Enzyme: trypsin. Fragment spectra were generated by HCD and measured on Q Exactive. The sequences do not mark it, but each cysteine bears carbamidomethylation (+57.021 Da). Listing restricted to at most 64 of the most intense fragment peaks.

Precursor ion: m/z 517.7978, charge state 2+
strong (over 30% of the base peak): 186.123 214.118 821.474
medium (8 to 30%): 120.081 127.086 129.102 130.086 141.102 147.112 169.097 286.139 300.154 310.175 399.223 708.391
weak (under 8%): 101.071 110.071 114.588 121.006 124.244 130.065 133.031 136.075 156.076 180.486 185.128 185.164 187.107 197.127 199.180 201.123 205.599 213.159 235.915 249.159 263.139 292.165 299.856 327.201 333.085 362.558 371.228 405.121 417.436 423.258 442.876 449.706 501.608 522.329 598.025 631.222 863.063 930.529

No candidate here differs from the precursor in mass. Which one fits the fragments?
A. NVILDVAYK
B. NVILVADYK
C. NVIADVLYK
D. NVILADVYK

Answer: C

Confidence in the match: confident, 99%
Annotated peaks: 186.123 a2+ | 821.474 y7+ | 214.118 b2+ | 708.391 y6+ | 310.175 y2+ | 147.112 y1+ | 129.102 y1-H2O+ | 286.139 int(ADV) | 399.223 int(VIAD) | 300.154 int(IAD) | 130.086 y1-NH3+ | 136.075 immonium Y | 522.329 y4+ | 423.258 y3+ | 185.128 int(IA) | 327.201 b3+ | 213.159 int(VI) | 185.164 int(VI-CO) | 292.165 y2-H2O+